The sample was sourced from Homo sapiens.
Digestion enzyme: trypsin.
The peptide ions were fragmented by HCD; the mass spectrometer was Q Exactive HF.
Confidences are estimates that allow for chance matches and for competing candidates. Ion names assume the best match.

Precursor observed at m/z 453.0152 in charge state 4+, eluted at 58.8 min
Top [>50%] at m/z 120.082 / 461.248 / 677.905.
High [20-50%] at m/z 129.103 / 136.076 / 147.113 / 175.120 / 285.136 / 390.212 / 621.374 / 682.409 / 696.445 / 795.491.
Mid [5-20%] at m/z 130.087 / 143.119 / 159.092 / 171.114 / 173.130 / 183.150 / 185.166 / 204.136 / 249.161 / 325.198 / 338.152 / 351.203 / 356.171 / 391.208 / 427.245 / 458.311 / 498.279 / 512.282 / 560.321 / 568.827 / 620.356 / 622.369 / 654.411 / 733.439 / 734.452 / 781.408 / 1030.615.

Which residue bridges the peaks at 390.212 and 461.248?
The step is 71.036; alanine (A) has residue mass 71.037 and matches it.

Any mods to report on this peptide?
No.

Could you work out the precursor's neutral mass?
Taking the proton mass 1.00728 off the m/z and then multiplying by 4 gives 1808.032 Da.

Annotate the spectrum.
* 175.12 = y1
* 390.21 = y3
* 461.25 = y4
* 560.32 = y5
* 1030.62 = y9
* 677.91 = y12++
* 171.11 = b2
* 512.28 = b9++
* 568.83 = b10++
* 143.12 = a2
* 285.14 = int FH
* 325.20 = int PAR
* 356.17 = int AFH
* 682.41 = int PARPFL
* 120.08 = immonium F

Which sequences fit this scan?
1. VAFHPARPFLLVASQR (99%)